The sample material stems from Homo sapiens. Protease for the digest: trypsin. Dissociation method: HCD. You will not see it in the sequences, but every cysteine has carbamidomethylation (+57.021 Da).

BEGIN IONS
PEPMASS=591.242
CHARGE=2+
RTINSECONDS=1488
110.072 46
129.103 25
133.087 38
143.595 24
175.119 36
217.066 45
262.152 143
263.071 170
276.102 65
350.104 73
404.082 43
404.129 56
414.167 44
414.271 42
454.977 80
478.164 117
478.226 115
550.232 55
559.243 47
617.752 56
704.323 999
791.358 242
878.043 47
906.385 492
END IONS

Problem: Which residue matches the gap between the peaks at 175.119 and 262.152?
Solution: Between the peaks lies a gap of 87.033, matching serine (S), for which the residue mass is 87.032.

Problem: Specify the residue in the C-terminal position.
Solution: Arginine, i.e. R.

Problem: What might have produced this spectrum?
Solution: GAM[Oxidation]DSPESESR
Conf.: confident, 99%

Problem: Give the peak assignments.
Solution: 175.119 y1, 262.152 y2, 263.071 internal M[Oxidation]D, 276.102 b3, 350.104 internal M[Oxidation]DS, 414.167 b5-CH4SO, 478.164 b5, 478.226 y4, 559.243 precursor-CH4SO^2+, 704.323 y6, 791.358 y7, 906.385 y8

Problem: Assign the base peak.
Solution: m/z 704.323 = y6; the last 6 residues (PESESR), charge 1+.

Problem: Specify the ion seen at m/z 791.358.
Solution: m/z 791.358 = y7; the last 7 residues (SPESESR), charge 1+.

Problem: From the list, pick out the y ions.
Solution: y1, y2, y4, y6, y7 and y8.

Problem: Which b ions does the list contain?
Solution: b3 and b5.